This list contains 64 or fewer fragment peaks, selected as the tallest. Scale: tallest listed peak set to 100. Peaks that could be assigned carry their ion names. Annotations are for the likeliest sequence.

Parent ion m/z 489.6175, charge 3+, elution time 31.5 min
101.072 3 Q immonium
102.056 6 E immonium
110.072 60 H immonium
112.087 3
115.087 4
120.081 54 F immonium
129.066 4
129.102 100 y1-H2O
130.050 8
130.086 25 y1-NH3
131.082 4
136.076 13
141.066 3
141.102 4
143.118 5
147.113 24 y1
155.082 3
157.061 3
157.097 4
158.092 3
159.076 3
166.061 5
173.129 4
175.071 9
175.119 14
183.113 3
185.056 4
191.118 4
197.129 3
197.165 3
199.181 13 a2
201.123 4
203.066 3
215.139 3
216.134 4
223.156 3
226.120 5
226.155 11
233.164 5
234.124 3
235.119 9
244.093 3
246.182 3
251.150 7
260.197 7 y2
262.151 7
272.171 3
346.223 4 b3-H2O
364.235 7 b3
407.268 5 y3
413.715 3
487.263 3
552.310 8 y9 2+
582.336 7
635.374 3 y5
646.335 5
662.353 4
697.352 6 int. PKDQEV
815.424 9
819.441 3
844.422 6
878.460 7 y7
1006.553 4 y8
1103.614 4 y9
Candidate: LLHPKDQEVFLK
Probability correct: 99%
Other possibilities: -
Mods: none
Chemical formula: C69H111N17O18
Mass error: +0.9 ppm
From protein: Matrix-remodeling-associated protein 5 (MXRA5, Q9NR99)
Position in protein: 714-725
Observed mass: 1465.831 Da
Stretches of unproven order: L1-H3, D6-Q7, E8-V9

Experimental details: The sample comes from Homo sapiens. Sample details: material: primary fibroblasts; treatment: untreated control; extract: nuclear protein fraction; method: LC-MS/MS Q Exactive, data-dependent, label-free. Protein digestion was performed with trypsin. Precursors were fragmented using HCD.